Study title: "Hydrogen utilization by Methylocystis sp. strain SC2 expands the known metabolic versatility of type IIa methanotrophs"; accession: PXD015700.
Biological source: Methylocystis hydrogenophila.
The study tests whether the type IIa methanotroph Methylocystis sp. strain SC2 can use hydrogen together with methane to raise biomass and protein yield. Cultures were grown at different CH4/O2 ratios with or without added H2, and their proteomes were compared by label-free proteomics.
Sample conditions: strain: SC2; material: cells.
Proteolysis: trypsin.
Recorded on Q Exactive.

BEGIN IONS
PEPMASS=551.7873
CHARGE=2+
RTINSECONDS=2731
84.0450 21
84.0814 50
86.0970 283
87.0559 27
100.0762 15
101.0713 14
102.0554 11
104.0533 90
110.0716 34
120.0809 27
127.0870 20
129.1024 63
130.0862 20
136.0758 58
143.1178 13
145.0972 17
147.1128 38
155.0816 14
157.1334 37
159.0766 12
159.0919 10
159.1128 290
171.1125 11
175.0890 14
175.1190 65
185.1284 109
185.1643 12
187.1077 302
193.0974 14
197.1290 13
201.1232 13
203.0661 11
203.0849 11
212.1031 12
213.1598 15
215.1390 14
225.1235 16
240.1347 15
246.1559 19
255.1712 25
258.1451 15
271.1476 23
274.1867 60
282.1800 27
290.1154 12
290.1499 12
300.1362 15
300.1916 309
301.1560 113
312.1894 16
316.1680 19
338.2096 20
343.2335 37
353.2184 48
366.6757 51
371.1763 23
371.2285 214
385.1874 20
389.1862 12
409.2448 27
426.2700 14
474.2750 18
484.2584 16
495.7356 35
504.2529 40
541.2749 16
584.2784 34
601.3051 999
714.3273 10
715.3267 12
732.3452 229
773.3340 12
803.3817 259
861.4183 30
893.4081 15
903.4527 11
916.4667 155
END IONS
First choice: SVLAMPGSNAR
Probability correct: 0.99
Calculated monoisotopic mass: 1101.5601 Da
Precursor mass error: -0.0 ppm
Explained intensity: 80%
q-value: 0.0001
Observed mass: 1101.560 Da
Fragment annotation:
- 601.31: y6
- 300.19: b3
- 187.11: b2
- 159.11: a2
- 86.10: imm. L/I
- 803.38: y8
- 732.35: y7
- 371.23: b4
- 916.47: y9
- 301.16: y6^2
- 185.13: int(LA)
- 104.05: imm. M
- 175.12: y1
- 366.68: y7^2
- 353.22: b4-H2O
- 504.25: y5
- 157.13: int(LA-CO)
- 343.23: a4
- 584.28: y6-NH3
- 87.06: imm. N
- 282.18: b3-H2O
- 127.09: int(PG-CO)
- 246.16: y2
- 316.17: int(LAM)
- 484.26: b5-H2O
- 300.14: int(AMP)
- 213.16: int(VL)
- 175.09: int(AM-CO)
- 155.08: int(PG)
- 185.16: int(VL-CO)
- 203.08: int(AM)